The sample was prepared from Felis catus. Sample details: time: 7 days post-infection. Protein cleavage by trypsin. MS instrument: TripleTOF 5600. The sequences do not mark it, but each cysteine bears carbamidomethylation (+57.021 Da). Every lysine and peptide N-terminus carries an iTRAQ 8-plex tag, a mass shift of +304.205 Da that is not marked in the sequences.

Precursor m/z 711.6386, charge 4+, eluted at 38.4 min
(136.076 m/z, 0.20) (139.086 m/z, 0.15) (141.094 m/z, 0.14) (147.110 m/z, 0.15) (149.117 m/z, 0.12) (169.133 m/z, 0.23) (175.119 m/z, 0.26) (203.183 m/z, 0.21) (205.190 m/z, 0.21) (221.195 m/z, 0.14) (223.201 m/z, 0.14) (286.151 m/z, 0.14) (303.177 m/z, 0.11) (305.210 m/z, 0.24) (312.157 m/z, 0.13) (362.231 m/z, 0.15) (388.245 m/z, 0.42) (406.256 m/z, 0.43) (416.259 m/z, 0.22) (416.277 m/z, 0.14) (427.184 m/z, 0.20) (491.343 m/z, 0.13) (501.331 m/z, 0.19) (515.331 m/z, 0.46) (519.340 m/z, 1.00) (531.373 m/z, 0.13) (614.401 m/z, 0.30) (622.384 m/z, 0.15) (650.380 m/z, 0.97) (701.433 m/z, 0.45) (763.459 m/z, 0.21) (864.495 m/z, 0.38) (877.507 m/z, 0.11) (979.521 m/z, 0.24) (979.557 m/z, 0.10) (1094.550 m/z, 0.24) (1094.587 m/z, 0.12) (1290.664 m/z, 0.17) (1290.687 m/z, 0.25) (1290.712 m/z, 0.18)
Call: TLMLNEDKPVDDYSVVLQR
Reliability: 99%
Other candidates: n/a
Mods: only the fixed ones
Explained intensity: 70%
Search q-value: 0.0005
Protein's organism: Felis catus
Precursor neutral mass: 2842.525 Da
Stretches of unproven order: E6-K8, P9-V10
What each peak is: immonium Y at 136.076; y_1 at 175.119; y_2-NH3 at 286.151; y_2 at 303.177; cleaved tag at 305.210; internal-PVD at 312.157; b_1 at 406.256; y_3 at 416.259; internal-PVDD at 427.184; a_2 at 491.343; b_2-H2O at 501.331; y_4 at 515.331; b_2 at 519.340; y_5 at 614.401; a_3 at 622.384; b_3 at 650.380; y_6 at 701.433; b_4 at 763.459; y_7 at 864.495; b_5 at 877.507; y_8 at 979.521; y_9 at 1094.550; y_11 at 1290.664